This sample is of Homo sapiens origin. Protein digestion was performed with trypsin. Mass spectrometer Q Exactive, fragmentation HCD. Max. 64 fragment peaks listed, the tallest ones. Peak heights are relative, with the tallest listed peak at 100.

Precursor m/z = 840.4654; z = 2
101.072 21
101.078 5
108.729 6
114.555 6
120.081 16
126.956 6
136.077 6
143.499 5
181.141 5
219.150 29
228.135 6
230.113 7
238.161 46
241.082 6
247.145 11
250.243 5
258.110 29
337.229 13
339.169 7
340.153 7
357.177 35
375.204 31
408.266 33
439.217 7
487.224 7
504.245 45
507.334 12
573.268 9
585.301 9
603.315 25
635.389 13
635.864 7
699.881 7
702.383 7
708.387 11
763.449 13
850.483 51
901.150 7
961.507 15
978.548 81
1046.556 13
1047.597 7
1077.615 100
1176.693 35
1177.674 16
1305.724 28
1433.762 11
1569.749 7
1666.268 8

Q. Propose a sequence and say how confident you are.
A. FVQEVVQSQQVAVGR(+6.02)
Probability: 99%

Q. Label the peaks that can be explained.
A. Q immonium = 101.072, F immonium = 120.081, y1 = 181.141, a2 = 219.150, int VQ = 228.135, int QE-CO = 230.113, y2 = 238.161, b2 = 247.145, int QE = 258.110, y3 = 337.229, int VQE-H2O = 339.169, int VQE = 357.177, b3 = 375.204, y4 = 408.266, b4-NH3 = 487.224, b4 = 504.245, y5 = 507.334, b5-H2O = 585.301, b5 = 603.315, y6 = 635.389, b6 = 702.383, y13-H2O++ = 708.387, y7 = 763.449, y8 = 850.483, y9-NH3 = 961.507, y9 = 978.548, y10 = 1077.615, y11 = 1176.693, y12 = 1305.724

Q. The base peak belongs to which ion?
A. m/z 1077.615 corresponds to y10, i.e. the last 10 residues (VQSQQVAVGR), charge 1+.

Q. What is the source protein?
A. Rho guanine nucleotide exchange factor 1 (ARHGEF1, Q92888), residues 138 to 152.

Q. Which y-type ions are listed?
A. y1, y2, y3, y4, y5, y6, y7, y8, y9, y10, y11 and y12.

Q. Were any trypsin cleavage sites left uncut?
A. Zero missed sites.